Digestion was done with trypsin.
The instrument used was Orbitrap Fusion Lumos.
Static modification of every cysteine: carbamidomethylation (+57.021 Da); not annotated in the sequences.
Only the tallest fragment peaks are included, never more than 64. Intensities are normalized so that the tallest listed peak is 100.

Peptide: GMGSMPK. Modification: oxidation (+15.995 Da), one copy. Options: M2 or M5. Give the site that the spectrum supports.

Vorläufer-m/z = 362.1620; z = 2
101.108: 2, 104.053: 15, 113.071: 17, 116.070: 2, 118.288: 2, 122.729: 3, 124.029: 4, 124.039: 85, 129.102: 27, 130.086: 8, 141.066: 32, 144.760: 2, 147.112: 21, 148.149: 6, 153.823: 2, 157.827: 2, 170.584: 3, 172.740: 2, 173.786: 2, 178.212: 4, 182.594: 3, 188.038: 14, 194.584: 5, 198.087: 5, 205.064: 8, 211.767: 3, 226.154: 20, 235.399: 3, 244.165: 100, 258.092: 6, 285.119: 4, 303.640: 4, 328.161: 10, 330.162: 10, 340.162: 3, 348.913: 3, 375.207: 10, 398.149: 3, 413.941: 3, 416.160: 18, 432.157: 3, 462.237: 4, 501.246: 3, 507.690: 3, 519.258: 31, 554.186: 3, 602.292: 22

A modification at M2 accounts for b2 at 205.064, y3 at 375.207 and y5 at 519.258, whereas one at M5 does not. The peptide is GM[+15.9949]GSMPK; the site is M2.

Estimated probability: 0.99
Peak labels:
101.108	imm K
104.053	imm M
129.102	y1-H2O
130.086	y1-NH3
141.066	b2-CH4SO
147.112	y1
198.087	b3-CH4SO
205.064	b2
226.154	y2-H2O
244.165	y2
285.119	b4-CH4SO
330.162	parent-CH4SO++
375.207	y3
416.160	b5-CH4SO
462.237	y4
501.246	y5-H2O
519.258	y5
602.292	y6-CH4SO